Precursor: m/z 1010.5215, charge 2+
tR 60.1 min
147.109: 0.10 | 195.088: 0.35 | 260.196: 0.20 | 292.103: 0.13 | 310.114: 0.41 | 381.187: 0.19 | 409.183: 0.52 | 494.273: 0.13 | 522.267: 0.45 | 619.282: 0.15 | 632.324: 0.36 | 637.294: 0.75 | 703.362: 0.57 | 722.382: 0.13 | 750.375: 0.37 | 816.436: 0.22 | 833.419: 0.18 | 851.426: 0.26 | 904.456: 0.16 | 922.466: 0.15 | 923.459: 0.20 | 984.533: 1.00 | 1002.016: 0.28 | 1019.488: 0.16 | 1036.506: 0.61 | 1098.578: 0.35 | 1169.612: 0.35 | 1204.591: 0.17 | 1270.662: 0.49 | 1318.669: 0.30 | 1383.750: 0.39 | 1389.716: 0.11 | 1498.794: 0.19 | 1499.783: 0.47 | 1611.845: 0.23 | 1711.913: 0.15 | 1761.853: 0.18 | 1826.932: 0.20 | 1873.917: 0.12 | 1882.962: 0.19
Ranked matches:
- HGDVLDLTANPALANEELK 99%
PTMs: none | Matched intensity: 84% | Bonds covered: 15 of 18 | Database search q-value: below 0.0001 | Source protein: UDP-glucose 4-epimerase (SMACR_01166, A0A8S8ZHJ5) | Protein positions: 312-330
What each peak is: 260.196 [y2], 632.324 [y5], 703.362 [y6], 816.436 [y7], 984.533 [y9], 1098.578 [y10], 1169.612 [y11], 1270.662 [y12], 1383.750 [y13], 1611.845 [y15], 1882.962 [y18], 195.088 [b2], 310.114 [b3], 409.183 [b4], 522.267 [b5], 637.294 [b6], 750.375 [b7], 851.426 [b8], 922.466 [b9], 1036.506 [b10], 1204.591 [b12], 1873.917 [b18], 292.103 [b3-H2O], 619.282 [b6-H2O], 833.419 [b8-H2O], 904.456 [b9-H2O], 1019.488 [b10-NH3], 381.187 [a4], 494.273 [a5], 722.382 [a7], 1002.016 [prec-NH3++]

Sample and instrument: Sample origin: Sordaria macrospora. The sample: strain: R19027 (wild type); genotype: wild type; genome: PRJNA391581; material: mycelium; time: 7 days; medium: BMM liquid medium; method: trypsin digestion, pH 8. Digestion enzyme: trypsin.